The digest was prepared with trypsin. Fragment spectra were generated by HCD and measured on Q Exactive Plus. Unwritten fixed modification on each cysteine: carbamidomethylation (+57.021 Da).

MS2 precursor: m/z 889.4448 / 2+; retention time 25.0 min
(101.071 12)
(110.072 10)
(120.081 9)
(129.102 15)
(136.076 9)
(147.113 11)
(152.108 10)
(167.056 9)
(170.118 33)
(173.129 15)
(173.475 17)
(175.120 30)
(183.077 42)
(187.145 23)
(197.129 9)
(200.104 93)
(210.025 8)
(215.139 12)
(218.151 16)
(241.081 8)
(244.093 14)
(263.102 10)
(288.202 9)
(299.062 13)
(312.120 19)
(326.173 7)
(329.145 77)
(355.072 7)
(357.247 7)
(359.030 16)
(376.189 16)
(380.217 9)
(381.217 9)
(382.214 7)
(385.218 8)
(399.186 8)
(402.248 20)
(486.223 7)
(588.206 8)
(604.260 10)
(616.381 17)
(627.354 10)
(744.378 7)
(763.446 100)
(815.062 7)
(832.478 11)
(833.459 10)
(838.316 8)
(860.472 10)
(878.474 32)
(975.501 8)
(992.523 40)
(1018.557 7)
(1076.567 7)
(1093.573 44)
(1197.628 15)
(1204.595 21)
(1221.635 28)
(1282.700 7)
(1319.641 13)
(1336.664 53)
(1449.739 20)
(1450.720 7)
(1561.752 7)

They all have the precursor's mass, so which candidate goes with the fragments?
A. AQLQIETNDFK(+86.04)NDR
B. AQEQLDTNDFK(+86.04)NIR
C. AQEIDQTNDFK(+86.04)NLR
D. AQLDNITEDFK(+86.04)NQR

C fits best.

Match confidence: 90%
Fragment ions:
mz,ion
101.071,immonium Q
120.081,immonium F
175.120,y1
183.077,b2-17
200.104,b2
244.093,DQ internal
263.102,DF internal
288.202,y2
312.120,b3-17
329.145,b3
385.218,y3-17
402.248,y3
486.223,QEID internal
616.381,y4
763.446,y5
860.472,y6-18
878.474,y6
975.501,y7-17
992.523,y7
1093.573,y8
1204.595,y9-17
1221.635,y9
1319.641,y10-17
1336.664,y10
1449.739,y11
1561.752,y12-17